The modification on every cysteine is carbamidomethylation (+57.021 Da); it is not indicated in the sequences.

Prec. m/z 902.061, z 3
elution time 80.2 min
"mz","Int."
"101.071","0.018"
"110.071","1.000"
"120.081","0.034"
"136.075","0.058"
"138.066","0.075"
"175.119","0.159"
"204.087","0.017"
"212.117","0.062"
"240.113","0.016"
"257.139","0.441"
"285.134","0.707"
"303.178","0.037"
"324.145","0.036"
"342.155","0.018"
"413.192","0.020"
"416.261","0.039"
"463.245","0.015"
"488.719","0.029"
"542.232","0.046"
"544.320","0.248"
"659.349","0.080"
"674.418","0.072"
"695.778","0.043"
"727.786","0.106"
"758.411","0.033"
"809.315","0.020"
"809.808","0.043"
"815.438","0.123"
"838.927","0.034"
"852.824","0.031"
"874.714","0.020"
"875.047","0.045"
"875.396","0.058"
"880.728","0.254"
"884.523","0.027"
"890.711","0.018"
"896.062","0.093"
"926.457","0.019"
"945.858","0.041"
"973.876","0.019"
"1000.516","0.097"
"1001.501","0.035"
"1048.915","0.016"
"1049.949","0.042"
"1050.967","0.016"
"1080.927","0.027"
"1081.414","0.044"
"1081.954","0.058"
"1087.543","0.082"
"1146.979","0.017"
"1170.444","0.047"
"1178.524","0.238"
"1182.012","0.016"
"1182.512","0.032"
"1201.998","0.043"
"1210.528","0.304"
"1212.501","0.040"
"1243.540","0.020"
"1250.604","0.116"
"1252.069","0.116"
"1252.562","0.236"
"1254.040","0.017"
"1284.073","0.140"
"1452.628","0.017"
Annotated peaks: {"y1": 175.119, "y2": 303.178, "y3": 416.261, "y4": 544.320, "y5": 659.349, "y6": 758.411, "y7": 815.438, "y9": 1000.516, "y10": 1087.543, "y11": 1250.604, "y18(2+)": 1081.954, "y20(2+)": 1182.012, "y21(2+)": 1210.528, "y22(2+)": 1284.073, "b2": 285.134, "b3": 342.155, "b4": 413.192, "b5": 542.232, "b8(2+)": 488.719, "b12(2+)": 727.786, "b13(2+)": 809.315, "b14(2+)": 852.824, "b17(2+)": 973.876, "b19(2+)": 1080.927, "y8-17": 926.457, "y8-18(2+)": 463.245, "y21-64(2+)": 1178.524, "y21-17(2+)": 1201.998, "b3-18": 324.145, "a2": 257.139, "precursor-64(3+)": 880.728, "precursor-18(3+)": 896.062, "imm. Q": 101.071, "imm. H": 110.071, "imm. F": 120.081, "imm. Y": 136.075, "y20(2+) iso1": 1182.512}
Best match: HFGAEYRDM(+15.99)ESDYSGQGVDQLQR [0.99]
Theoretical neutral mass: 2703.1620 Da; Matched intensity: 80%; Bond coverage: 16 of 22; From protein: Thymidylate synthase (TYMS, P04818); Protein positions: 141-163; Taxon: Homo sapiens; Residues whose order the peaks leave open: Y6-D8, M9-D12, G15-Q16

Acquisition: Biological source: Homo sapiens. Experimental condition: strain: primary erythroid progenitor (CFU-E) cells; material: whole cell lysate; clinical group: healthy donor; treatment: unstimulated, growth factor deprived; method: label-free LC-MS/MS, Q Exactive. The protease here was trypsin. Fragmented by HCD.